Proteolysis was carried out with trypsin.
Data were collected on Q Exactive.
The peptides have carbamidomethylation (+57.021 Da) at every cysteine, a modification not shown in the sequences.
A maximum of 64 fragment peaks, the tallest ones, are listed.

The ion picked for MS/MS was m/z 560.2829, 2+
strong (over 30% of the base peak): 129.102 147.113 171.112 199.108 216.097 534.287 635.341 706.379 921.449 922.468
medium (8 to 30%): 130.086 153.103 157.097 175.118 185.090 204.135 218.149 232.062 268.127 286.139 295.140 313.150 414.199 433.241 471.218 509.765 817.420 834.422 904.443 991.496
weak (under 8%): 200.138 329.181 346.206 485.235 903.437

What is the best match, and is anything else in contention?
TPSQATTSQAK
Posterior probability: 99%

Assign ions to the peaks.
y1: 147.113
y2: 218.149
y3: 346.206
y4: 433.241
y5: 534.287
y6: 635.341
y7: 706.379
y8: 834.422
y9: 921.449
y10^2+: 509.765
b2: 199.108
b3: 286.139
b4: 414.199
b5: 485.235
y1-H2O: 129.102
y1-NH3: 130.086
y2-H2O: 200.138
y3-NH3: 329.181
y8-NH3: 817.420
y9-H2O: 903.437
y9-NH3: 904.443
b3-H2O: 268.127
a2: 171.112
internal-PS-CO: 157.097
internal-PS: 185.090
internal-SQ: 216.097
internal-PSQ-H2O: 295.140
internal-PSQ: 313.150

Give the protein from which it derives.
Leukocyte receptor cluster member 4 (Mboat7, B5DFK0), residues 457 to 467.

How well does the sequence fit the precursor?
Error in ppm: -4.9 (calculated m/z 560.2857).

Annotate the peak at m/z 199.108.
That's b2 at m/z 199.108, in other words the first 2 residues (TP), charge 1+.